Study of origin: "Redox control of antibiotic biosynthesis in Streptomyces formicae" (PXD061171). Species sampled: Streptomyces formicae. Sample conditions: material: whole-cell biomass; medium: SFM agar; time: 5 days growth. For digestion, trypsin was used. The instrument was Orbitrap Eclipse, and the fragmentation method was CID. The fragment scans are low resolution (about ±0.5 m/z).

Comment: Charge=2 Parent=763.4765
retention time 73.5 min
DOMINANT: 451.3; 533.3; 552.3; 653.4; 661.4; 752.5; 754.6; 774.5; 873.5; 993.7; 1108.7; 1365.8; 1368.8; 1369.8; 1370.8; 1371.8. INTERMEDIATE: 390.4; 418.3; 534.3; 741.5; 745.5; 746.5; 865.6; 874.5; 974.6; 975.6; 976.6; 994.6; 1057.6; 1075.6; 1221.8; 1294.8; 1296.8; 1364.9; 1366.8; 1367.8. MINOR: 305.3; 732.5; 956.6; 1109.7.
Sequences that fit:
* [TMTpro]-LDQLVTTK[TMTpro] (0.99)
Chemical formula: C56[13C]14H122N12[15N]4O20 | Mass error: +0.8 ppm | Matched intensity: 62% | Backbone bonds with an ion: 7 of 7 | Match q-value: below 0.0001 | Measured neutral mass: 1524.938 Da | Order not fixed by the main ion series: none
Labelled peaks: 533.3 [b2]; 653.4 [y3]; 873.5 [b5]; 993.7 [y6]; 1108.7 [y7]; 752.5 [y4]; 754.6 [prec-H2O++]; 774.5 [b4]; 661.4 [b3]; 451.3 [y1]; 552.3 [y2]; 974.6 [b6]; 418.3 [b1]; 865.6 [y5]; 976.6 [y6-NH3]; 1075.6 [b7]; 874.5 [b5 iso1]; 1057.6 [b7-H2O]; 534.3 [b2 iso1]; 390.4 [a1]; 994.6 [y6 iso1]; 1109.7 [y7 iso1]; 956.6 [b6-H2O]